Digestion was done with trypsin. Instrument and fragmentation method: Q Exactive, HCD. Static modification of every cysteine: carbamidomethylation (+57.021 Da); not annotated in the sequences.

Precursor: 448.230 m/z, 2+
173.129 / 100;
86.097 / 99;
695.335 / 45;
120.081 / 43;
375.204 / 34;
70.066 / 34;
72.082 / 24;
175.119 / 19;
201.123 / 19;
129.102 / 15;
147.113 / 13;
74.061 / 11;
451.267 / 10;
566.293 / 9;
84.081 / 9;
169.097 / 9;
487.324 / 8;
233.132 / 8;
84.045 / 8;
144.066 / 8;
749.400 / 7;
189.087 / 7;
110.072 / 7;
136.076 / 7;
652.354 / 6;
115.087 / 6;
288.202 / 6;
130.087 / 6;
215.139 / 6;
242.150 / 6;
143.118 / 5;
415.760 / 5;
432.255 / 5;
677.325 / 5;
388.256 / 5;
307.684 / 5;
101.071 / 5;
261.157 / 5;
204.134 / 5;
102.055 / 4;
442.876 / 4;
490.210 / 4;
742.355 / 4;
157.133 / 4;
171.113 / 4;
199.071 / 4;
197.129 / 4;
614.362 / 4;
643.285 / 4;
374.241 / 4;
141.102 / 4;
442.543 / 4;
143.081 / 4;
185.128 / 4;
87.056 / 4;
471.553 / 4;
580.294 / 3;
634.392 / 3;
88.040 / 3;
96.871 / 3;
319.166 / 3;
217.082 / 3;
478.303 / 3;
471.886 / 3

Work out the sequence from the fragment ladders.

A neutral mass of 894.445 Da follows from the precursor at m/z 448.230 with charge 2+.

From a start of water plus a proton (19.018), the y ions read from the C-terminal end:
y1 175.119: +156.101 = R
y2 288.202: +113.083 = L/I
y3 451.267: +163.065 = Y
y4 566.293: +115.026 = D
y5 695.335: +129.042 = E
The gap from the last y ion to the whole peptide (MH+) is 200.12, which corresponds to possibly L/I + S, or T + V

These singly charged ions give only part of the sequence: {200.12}EDYLR. Mass does not tell L from I, so L stands for either.

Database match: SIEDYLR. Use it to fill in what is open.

200.12: SI, 200.116 by calculation
The whole peptide comes to 894.445 Da, against 894.445 measured.

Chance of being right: 98%
Labelled peaks:
* 173.13 = a2
* 86.10 = Imm-L/I
* 695.34 = y5
* 175.12 = y1
* 201.12 = b2
* 451.27 = y3
* 566.29 = y4
* 84.05 = Imm-E-18
* 136.08 = Imm-Y
* 288.20 = y2
* 677.33 = y5-18
* 102.06 = Imm-E
* 88.04 = Imm-D